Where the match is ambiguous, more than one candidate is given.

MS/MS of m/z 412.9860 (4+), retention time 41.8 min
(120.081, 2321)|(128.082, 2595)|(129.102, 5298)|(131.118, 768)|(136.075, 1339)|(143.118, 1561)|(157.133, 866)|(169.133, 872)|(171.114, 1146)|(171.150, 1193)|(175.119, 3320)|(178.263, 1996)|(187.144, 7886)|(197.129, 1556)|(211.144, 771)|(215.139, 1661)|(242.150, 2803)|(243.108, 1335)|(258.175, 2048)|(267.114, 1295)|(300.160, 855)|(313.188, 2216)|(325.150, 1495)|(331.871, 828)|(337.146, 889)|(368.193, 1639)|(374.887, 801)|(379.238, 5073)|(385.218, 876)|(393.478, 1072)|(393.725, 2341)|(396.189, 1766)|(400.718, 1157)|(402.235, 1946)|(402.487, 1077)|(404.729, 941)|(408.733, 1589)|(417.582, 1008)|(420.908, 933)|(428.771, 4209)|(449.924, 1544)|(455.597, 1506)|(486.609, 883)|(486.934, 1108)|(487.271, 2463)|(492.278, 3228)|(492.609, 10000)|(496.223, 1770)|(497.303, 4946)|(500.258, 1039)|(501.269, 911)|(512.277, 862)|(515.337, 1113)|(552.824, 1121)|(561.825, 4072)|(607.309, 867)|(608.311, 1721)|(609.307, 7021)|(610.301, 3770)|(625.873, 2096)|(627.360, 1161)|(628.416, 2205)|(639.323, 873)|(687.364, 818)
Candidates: {"[Carbamyl]-LQNKEHVIEALRR": "55%", "LQNK[Carbamyl]EHVIEALRR": "10%"}
Observed mass: 1647.915 Da
Labelled peaks under the best match: a1 at 129.10 | y1 at 175.12 | y4 2+ at 258.18 | y8 3+ at 331.87 | y9 3+ at 374.89 | y6 2+ at 379.24 | precursor-NH3 4+ at 408.73 | y10 3+ at 417.58 | y7 2+ at 428.77 | y11 3+ at 455.60 | b12 3+ at 492.28 | y8 2+ at 497.30 | y4 at 515.34 | y9-H2O 2+ at 552.82 | y9 2+ at 561.83 | y10 2+ at 625.87 | y5-NH3 at 627.36

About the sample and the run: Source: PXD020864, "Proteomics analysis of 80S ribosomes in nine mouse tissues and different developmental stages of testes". organism=Mus musculus. Conditions of this sample: material: kidney; time: adult; extract: 80S ribosome (monosome) proteins. The peptides result from digestion with trypsin. Recorded with HCD fragmentation (instrument: Orbitrap Fusion Lumos).